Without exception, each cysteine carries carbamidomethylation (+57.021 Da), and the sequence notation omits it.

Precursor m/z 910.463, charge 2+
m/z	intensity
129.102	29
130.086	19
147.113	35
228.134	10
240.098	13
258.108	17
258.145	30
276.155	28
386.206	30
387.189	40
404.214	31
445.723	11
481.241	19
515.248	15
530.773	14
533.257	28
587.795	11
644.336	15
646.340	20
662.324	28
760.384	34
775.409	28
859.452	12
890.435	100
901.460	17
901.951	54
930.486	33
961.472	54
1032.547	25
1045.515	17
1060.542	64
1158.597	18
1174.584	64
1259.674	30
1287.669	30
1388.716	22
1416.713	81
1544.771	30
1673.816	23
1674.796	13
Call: NRDYILDAVNLEQEK
Est. probability: 98%
Bond coverage: 10 of 14
Order not fixed by the main ion series: N1-I5
Interpreted peaks:
129.102	29	y1-H2O
130.086	19	y1-NH3
147.113	35	y1
228.134	10	internal-NL
240.098	13	internal-EQ-H2O
258.108	17	internal-EQ
258.145	30	y2-H2O
276.155	28	y2
386.206	30	y3-H2O
387.189	40	y3-NH3
404.214	31	y3
445.723	11	b7++
481.241	19	b8++
515.248	15	y4-H2O
530.773	14	b9++
533.257	28	y4
587.795	11	b10++
644.336	15	b11++
646.340	20	y5
662.324	28	b5
760.384	34	y6
775.409	28	b6
859.452	12	y7
890.435	100	b7
901.460	17	precursor-H2O++
901.951	54	precursor-NH3++
930.486	33	y8
961.472	54	b8
1032.547	25	a9
1045.515	17	y9
1060.542	64	b9
1158.597	18	y10
1174.584	64	b10
1259.674	30	a11
1287.669	30	b11
1388.716	22	a12
1416.713	81	b12
1544.771	30	b13
1673.816	23	b14
1674.796	13	none

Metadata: Recorded for this sample: organism: Metallosphaera javensis and Candidatus Micrarchaeota ARM-1; material: whole cells; treatment: co-culture with symbiont ARM-1. Peptides were generated by digestion with trypsin. Spectra were recorded on Orbitrap Exploris 480 using HCD fragmentation.